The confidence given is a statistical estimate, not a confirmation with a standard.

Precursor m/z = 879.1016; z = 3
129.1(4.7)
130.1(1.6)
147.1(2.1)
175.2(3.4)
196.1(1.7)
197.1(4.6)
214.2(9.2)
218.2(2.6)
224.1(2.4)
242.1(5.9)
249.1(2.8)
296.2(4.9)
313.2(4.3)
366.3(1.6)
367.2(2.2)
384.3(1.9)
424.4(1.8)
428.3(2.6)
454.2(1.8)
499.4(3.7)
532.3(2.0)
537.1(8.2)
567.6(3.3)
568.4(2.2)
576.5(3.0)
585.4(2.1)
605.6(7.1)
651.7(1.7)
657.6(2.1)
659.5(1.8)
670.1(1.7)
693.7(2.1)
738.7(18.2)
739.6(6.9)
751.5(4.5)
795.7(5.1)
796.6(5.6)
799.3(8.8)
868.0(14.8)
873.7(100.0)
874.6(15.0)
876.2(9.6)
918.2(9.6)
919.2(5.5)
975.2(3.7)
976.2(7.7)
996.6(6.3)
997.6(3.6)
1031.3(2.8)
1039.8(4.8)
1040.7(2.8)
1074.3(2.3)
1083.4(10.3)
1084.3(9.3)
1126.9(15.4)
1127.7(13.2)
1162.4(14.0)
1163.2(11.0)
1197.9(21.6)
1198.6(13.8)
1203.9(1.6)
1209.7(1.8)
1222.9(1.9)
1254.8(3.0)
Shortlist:
1) QLAASSQDMIDHEHPESTRLTIR, 99%
Mods: none
Explained intensity: 33%
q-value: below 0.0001
Organism: Mus musculus
Neutral mass: 2634.283 Da
Stretches of unproven order: Q1-L2, Q7-D8, M9-D11, H12-E13, P15-I22
Labelled peaks: 175.2 is y1+ | 214.2 is a2+ | 224.1 is b2-H2O+ | 242.1 is b2+ | 296.2 is b3-NH3+ | 313.2 is b3+ | 367.2 is b4-NH3+ | 384.3 is b4+ | 537.1 is y9++ | 605.6 is y10++ | 738.7 is y12++ | 751.5 is y19+++ | 918.2 is y15++ | 1039.8 is y17++ | 1083.4 is y18++ | 1126.9 is y19++ | 1162.4 is y20++ | 1197.9 is y21++ | 1209.7 is y10+

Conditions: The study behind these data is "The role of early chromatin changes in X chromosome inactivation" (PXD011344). Origin (species): Mus musculus. Sample conditions: strain: TX1072 female embryonic stem cell line or derived clone; material: embryonic stem cell nuclear extract; extract: anti-FLAG immunoprecipitation, on-bead digest. The proteins underwent trypsin digestion. For these measurements the instrument was Orbitrap Fusion and fragmentation was done by HCD. Fragment m/z values are accurate only to about 0.5.